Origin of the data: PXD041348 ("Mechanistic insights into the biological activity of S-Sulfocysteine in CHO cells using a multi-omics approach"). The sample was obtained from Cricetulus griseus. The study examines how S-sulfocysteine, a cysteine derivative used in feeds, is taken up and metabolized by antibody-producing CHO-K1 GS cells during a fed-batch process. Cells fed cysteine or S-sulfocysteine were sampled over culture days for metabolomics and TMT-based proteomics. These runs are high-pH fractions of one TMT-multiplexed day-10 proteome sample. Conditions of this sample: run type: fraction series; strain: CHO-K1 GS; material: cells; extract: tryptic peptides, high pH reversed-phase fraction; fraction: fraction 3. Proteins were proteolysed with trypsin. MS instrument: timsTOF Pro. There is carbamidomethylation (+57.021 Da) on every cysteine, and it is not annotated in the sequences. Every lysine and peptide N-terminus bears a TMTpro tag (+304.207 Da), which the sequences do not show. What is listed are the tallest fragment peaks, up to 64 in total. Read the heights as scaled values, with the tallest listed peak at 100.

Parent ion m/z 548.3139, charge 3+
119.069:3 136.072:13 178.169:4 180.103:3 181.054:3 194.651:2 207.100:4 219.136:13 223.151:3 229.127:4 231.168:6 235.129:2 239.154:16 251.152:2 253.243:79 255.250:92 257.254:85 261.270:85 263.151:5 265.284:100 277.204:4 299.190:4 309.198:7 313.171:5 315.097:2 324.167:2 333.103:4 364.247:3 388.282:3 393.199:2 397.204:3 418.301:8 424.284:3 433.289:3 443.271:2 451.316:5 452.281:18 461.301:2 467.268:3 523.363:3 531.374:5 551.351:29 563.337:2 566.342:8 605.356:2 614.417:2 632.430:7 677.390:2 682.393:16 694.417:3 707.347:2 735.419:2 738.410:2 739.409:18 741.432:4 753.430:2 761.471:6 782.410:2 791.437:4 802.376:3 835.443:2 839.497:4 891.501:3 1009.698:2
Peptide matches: {"IITEEMNGK": "highly likely, 90%"}
PTMs: only the fixed ones
Formula: C59[13C]14H125N13[15N]4O22S
Theoretical neutral mass: 1641.9257 Da
Error: -3.5 ppm
Cleavages seen: 6 of 8
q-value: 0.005
Neutral mass: 1641.920 Da
Fragment matches: 451.316: y1, 753.430: y4, 418.301: b1, 531.374: b2, 632.430: b3, 761.471: b4, 605.356: y3-NH3, 614.417: b3-H2O